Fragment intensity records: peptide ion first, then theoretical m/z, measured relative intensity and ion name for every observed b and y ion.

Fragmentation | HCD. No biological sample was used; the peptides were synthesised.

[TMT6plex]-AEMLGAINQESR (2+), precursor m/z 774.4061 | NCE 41
m/z 175.1190, Int. 789 y1
m/z 262.1510, Int. 639 y2
m/z 301.2073, Int. 639 b1
m/z 391.1936, Int. 70 y3
m/z 430.2499, Int. 999 b2
m/z 519.2521, Int. 120 y4
m/z 561.2904, Int. 669 b3
m/z 633.2951, Int. 120 y5
m/z 674.3745, Int. 350 b4
m/z 731.3959, Int. 999 b5
m/z 746.3792, Int. 80 y6
m/z 802.4330, Int. 889 b6
m/z 817.4163, Int. 90 y7
m/z 874.4377, Int. 270 y8
m/z 915.5171, Int. 140 b7
m/z 987.5218, Int. 170 y9
m/z 1029.5601, Int. 120 b8
m/z 1118.5623, Int. 210 y10
m/z 1247.6049, Int. 110 y11
m/z 1286.6613, Int. 30 b10
m/z 1373.6932, Int. 120 b11

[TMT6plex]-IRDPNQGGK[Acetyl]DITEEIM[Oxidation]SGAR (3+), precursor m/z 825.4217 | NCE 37
m/z 175.1190, Int. 260 y1
m/z 246.1561, Int. 20 y2
m/z 250.1813, Int. 60 b2^2+
m/z 303.1775, Int. 130 y3
m/z 307.6948, Int. 649 b3^2+
m/z 343.2543, Int. 110 b1
m/z 390.2096, Int. 190 y4
m/z 413.2426, Int. 90 b5^2+
m/z 477.2719, Int. 100 b6^2+
m/z 499.3554, Int. 60 b2
m/z 505.7827, Int. 60 b7^2+
m/z 534.2934, Int. 50 b8^2+
m/z 537.2449, Int. 30 y5
m/z 614.3823, Int. 300 b3
m/z 619.3462, Int. 160 b9^2+
m/z 650.3290, Int. 50 y6
m/z 676.8596, Int. 999 b10^2+
m/z 733.4017, Int. 120 b11^2+
m/z 779.3716, Int. 60 y7
m/z 783.9255, Int. 70 b12^2+
m/z 825.4780, Int. 440 b5
m/z 848.4468, Int. 130 b13^2+
m/z 908.4142, Int. 30 y8
m/z 912.9681, Int. 150 b14^2+
m/z 953.5366, Int. 30 b6
m/z 1009.4619, Int. 80 y9
m/z 1067.5795, Int. 90 b8
m/z 1122.5459, Int. 40 y10
m/z 1352.7120, Int. 60 b10

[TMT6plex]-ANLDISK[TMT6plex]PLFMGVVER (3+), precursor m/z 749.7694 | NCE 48
m/z 175.1190, Int. 869 y1
m/z 301.2073, Int. 480 b1
m/z 304.1616, Int. 100 y2
m/z 403.2299, Int. 90 y3
m/z 415.2502, Int. 599 b2
m/z 502.2984, Int. 40 y4
m/z 524.2864, Int. 10 y9^2+
m/z 528.3343, Int. 170 b3
m/z 559.3198, Int. 130 y5
m/z 600.8713, Int. 280 b7^2+
m/z 643.3613, Int. 999 b4
m/z 649.3976, Int. 30 b8^2+
m/z 690.3604, Int. 100 y6
m/z 705.9397, Int. 120 b9^2+
m/z 746.4314, Int. 20 y11^2+
m/z 756.4453, Int. 150 b5
m/z 779.4739, Int. 60 b10^2+
m/z 802.9734, Int. 20 y12^2+
m/z 837.4287, Int. 90 y7
m/z 843.4774, Int. 100 b6
m/z 844.9941, Int. 20 b11^2+
m/z 873.5049, Int. 30 b12^2+
m/z 950.5128, Int. 40 y8
m/z 1047.5656, Int. 240 y9

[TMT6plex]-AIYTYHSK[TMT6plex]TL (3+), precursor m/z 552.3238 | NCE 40
m/z 233.1496, Int. 10 y2
m/z 301.2073, Int. 370 b1
m/z 407.7528, Int. 190 y5^2+
m/z 414.2914, Int. 719 b2
m/z 489.2845, Int. 20 y6^2+
m/z 489.7660, Int. 80 b6^2+
m/z 533.2820, Int. 100 b7^2+
m/z 577.3547, Int. 809 b3
m/z 590.4075, Int. 320 y3
m/z 621.3400, Int. 20 y8^2+
m/z 677.4395, Int. 939 y4
m/z 678.4024, Int. 999 b4
m/z 814.4984, Int. 270 y5
m/z 841.4657, Int. 350 b5
m/z 977.5618, Int. 40 y6
m/z 1065.5566, Int. 10 b7
m/z 1078.6094, Int. 20 y7
m/z 1241.6727, Int. 10 y8

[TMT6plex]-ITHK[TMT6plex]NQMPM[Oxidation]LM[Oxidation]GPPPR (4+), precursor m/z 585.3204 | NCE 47
m/z 175.1190, Int. 579 y1
m/z 233.6423, Int. 60 y4^2+
m/z 272.1717, Int. 200 y2
m/z 291.1841, Int. 350 b3^2+
m/z 313.5444, Int. 180 b4^3+
m/z 343.2543, Int. 410 b1
m/z 351.5587, Int. 899 b5^3+
m/z 369.2245, Int. 430 y3
m/z 394.2449, Int. 999 b6^3+
m/z 437.9251, Int. 70 b7^3+
m/z 444.3019, Int. 519 b2
m/z 466.2773, Int. 430 y4
m/z 469.8130, Int. 460 b4^2+
m/z 523.2987, Int. 809 y5
m/z 526.8345, Int. 719 b5^2+
m/z 581.3608, Int. 90 b3
m/z 590.8638, Int. 769 b6^2+
m/z 656.3840, Int. 260 b7^2+
m/z 670.3341, Int. 60 y6

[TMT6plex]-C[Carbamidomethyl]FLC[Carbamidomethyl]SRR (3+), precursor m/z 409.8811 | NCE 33
m/z 166.1137, Int. 20 y2^2+
m/z 175.1190, Int. 440 y1
m/z 209.6297, Int. 90 y3^2+
m/z 289.6450, Int. 40 y4^2+
m/z 331.2201, Int. 10 y2
m/z 346.1870, Int. 40 y5^2+
m/z 390.2009, Int. 639 b1
m/z 418.2521, Int. 50 y3
m/z 419.7213, Int. 120 y6^2+
m/z 527.2622, Int. 140 b6^2+
m/z 537.2693, Int. 999 b2
m/z 578.2827, Int. 60 y4
m/z 650.3533, Int. 140 b3
m/z 691.3668, Int. 10 y5
m/z 810.3840, Int. 20 b4

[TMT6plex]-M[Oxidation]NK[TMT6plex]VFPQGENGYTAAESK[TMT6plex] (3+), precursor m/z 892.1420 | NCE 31
m/z 376.2757, Int. 280 y1
m/z 377.2056, Int. 60 b1
m/z 424.7569, Int. 70 b3^2+
m/z 463.3078, Int. 420 y2
m/z 474.2910, Int. 220 b4^2+
m/z 547.8253, Int. 639 b5^2+
m/z 592.3503, Int. 400 y3
m/z 660.3809, Int. 230 b7^2+
m/z 663.3875, Int. 519 y4
m/z 688.8917, Int. 50 b8^2+
m/z 734.4246, Int. 559 y5
m/z 753.4130, Int. 230 b9^2+
m/z 790.8914, Int. 450 y13^2+
m/z 810.4344, Int. 270 b10^2+
m/z 835.4723, Int. 809 y6
m/z 838.9452, Int. 999 b11^2+
m/z 864.4255, Int. 140 y14^2+
m/z 920.4768, Int. 320 b12^2+
m/z 947.5748, Int. 120 b4
m/z 971.0007, Int. 200 b13^2+
m/z 998.5356, Int. 220 y7
m/z 1006.5192, Int. 140 b14^2+
m/z 1042.0377, Int. 150 b15^2+
m/z 1055.5570, Int. 310 y8
m/z 1094.6433, Int. 320 b5
m/z 1106.5591, Int. 90 b16^2+
m/z 1149.6101, Int. 100 y17^2+
m/z 1169.6000, Int. 230 y9
m/z 1319.7546, Int. 60 b7
m/z 1355.6641, Int. 230 y11
m/z 1580.7754, Int. 240 y13

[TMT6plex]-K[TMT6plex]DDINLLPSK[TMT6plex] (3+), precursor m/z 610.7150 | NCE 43
m/z 280.6839, Int. 70 y3^2+
m/z 294.2177, Int. 20 b1^2+
m/z 351.7312, Int. 170 b2^2+
m/z 376.2757, Int. 270 y1
m/z 409.2446, Int. 959 b3^2+
m/z 463.3078, Int. 240 y2
m/z 465.7867, Int. 110 b4^2+
m/z 522.8081, Int. 999 b5^2+
m/z 560.3605, Int. 709 y3
m/z 564.8449, Int. 20 y8^2+
m/z 579.3502, Int. 160 b6^2+
m/z 587.4281, Int. 20 b1
m/z 673.4446, Int. 70 y4
m/z 702.4550, Int. 20 b2
m/z 786.5287, Int. 20 y5
m/z 817.4820, Int. 70 b3
m/z 900.5716, Int. 10 y6
m/z 930.5660, Int. 10 b4
m/z 1044.6090, Int. 90 b5
m/z 1157.6930, Int. 20 b6

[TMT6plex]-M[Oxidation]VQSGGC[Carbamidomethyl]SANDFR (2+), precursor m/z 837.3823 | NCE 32
m/z 175.1190, Int. 100 y1
m/z 322.1874, Int. 999 y2
m/z 377.2056, Int. 120 b1
m/z 437.2143, Int. 20 y3
m/z 476.2740, Int. 50 b2
m/z 551.2573, Int. 10 y4
m/z 604.3326, Int. 50 b3
m/z 622.2944, Int. 20 y5
m/z 691.3646, Int. 30 b4
m/z 709.3264, Int. 20 y6
m/z 748.3861, Int. 10 b5
m/z 869.3571, Int. 20 y7
m/z 926.3785, Int. 20 y8
m/z 965.4382, Int. 30 b7
m/z 983.4000, Int. 80 y9
m/z 1052.4702, Int. 10 b8
m/z 1070.4320, Int. 120 y10
m/z 1123.5073, Int. 20 b9
m/z 1198.4906, Int. 110 y11
m/z 1297.5590, Int. 120 y12
m/z 1352.5773, Int. 140 b11
m/z 1499.6456, Int. 10 b12